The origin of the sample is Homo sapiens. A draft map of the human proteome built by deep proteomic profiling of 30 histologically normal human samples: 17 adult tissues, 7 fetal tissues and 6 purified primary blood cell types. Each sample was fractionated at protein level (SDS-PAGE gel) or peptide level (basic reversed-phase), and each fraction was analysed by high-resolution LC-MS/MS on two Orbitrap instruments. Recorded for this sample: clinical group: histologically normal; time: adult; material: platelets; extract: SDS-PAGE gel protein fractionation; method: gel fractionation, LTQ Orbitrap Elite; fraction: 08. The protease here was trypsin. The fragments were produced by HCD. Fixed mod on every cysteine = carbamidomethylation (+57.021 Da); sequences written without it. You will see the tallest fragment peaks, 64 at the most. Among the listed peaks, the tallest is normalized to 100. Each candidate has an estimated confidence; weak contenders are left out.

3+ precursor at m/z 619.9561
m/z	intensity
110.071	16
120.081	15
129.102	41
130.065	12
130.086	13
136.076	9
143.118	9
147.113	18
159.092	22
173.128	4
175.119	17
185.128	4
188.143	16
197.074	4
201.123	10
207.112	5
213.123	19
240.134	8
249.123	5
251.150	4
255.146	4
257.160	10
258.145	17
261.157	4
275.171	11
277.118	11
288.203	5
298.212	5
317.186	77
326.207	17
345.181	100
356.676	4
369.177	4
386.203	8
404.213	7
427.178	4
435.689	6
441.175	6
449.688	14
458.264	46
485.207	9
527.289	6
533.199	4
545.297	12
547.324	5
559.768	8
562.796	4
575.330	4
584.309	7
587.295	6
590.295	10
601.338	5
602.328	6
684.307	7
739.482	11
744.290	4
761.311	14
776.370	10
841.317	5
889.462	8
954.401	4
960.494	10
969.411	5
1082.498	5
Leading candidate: KQ[Deamidated]DWSDHAIWWEQK
Match confidence: confident, 99%
Mods: deamidation on Q2 | Chemical formula: C86H116N22O25 | Precursor error: -0.9 ppm | Share of listed intensity explained: 47% | Cleavages seen: 9 of 13 | From protein: Fermitin family homolog 3 (FERMT3, Q86UX7) | Position in protein: 56-69 | Protein's organism: Homo sapiens | Neutral mass: 1856.846 Da
Annotation: 345.18 a3, 129.10 y1-H2O, 159.09 imm. W, 147.11 y1, 258.15 b2, 110.07 imm. H, 761.31 b6, 449.69 b7²⁺, 130.09 y1-NH3, 275.17 y2, 590.30 y4, 776.37 y5, 257.16 y2-H2O, 960.49 y7, 485.21 b8²⁺, 386.20 y3-H2O, 889.46 y6, 240.13 b2-H2O, 404.21 y3, 441.18 b7-NH3²⁺, 1082.50 b9, 969.41 b8, 185.13 AI internal, 744.29 b6-NH3